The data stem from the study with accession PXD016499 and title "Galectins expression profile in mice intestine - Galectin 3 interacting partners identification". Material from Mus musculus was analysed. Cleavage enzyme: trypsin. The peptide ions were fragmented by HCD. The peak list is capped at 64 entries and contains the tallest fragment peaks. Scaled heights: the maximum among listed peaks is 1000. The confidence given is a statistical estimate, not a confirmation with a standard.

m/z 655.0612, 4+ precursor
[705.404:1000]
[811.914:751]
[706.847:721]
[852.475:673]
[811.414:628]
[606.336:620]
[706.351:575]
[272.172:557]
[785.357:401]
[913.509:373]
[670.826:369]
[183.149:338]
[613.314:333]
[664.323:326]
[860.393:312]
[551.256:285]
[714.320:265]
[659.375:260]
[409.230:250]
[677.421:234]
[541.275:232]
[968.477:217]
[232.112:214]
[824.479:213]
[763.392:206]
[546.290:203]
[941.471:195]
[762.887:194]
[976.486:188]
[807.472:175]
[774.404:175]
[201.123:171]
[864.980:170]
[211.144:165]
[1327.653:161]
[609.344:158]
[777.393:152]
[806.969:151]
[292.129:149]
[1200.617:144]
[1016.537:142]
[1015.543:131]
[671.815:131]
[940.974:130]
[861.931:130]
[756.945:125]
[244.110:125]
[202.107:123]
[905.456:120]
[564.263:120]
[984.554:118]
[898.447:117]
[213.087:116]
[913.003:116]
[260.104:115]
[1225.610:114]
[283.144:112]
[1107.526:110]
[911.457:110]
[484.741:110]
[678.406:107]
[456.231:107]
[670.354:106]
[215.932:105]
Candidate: AHDGGIYAISW(diox)SPDSTHLLSASGDK (confidence 0.40)
Observed mass: 2616.216 Da
Fragment assignments: 551.256 -> b6, 564.263 -> y6, 664.323 -> y13++, 714.320 -> b7, 785.357 -> b8, 860.393 -> y16++, 898.447 -> b9, 1327.653 -> y13